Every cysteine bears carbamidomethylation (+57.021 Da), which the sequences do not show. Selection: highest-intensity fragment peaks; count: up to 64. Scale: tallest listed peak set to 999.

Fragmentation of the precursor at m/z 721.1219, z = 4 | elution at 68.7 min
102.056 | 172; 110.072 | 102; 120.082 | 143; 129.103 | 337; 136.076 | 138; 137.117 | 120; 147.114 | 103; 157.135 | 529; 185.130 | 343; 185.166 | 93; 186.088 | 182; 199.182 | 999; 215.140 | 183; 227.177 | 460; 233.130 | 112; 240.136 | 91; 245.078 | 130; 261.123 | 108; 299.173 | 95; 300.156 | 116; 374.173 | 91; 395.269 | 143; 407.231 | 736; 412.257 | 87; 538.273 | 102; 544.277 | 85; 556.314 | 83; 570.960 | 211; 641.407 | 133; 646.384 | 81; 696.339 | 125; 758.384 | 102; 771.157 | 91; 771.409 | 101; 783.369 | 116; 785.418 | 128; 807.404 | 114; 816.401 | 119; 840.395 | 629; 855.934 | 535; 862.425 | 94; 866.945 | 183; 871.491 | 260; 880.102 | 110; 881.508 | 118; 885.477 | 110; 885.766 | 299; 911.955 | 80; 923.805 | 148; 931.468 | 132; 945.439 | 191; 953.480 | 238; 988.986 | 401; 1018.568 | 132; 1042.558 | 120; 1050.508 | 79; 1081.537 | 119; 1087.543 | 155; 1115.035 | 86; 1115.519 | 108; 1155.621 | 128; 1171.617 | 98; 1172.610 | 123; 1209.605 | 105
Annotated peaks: 147.114 [y1 +K] | 407.231 [y3 +PY] | 538.273 [y4 +M] | 696.339 [y6 +SA] | 783.369 [y7 +S] | 840.395 [y8 +G] | 953.480 [y9 +I] | 1081.537 [y10 +Q] | 1209.605 [y11 +Q] | 807.404 [y14++ +FEK] | 855.934 [y15++ +P] | 570.960 [y15+++] | 1050.508 [y18++ +MEE] | 1115.035 [y19++ +E] | 885.766 [y23+++] | 227.177 [b2 +LL] | 412.257 [b4 +AN] | 1042.558 [b9] | 1171.617 [b10 +E] | 758.384 [b20+++] | 1172.610 [b21++ +A] | 129.103 [y1-H2O] | 261.123 [y4-NH3++] | 911.955 [y16-NH3++] | 199.182 [a2] | 157.135 [LA-CO internal] | 185.130 [LA internal] | 186.088 [AN internal] | 299.173 [LAN internal] | 374.173 [EPF internal] | 102.056 [immonium E] | 120.082 [immonium F] | 136.076 [immonium Y]
Rank 1: LLANLKEMEEPFEKQQIGSSAMPYK
Confidence in the match: very strong, 99%
Modified residues: none
Formula: C128H205N31O40S2
Precursor mass error: +6.4 ppm
Matched intensity: 65%
Protein: Adenylosuccinate lyase (ADSL, P30566)
Residues: 271-295
Neutral mass: 2880.458 Da

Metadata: Organism of origin: Homo sapiens. The protease used was trypsin. The experiment used HCD for fragmentation.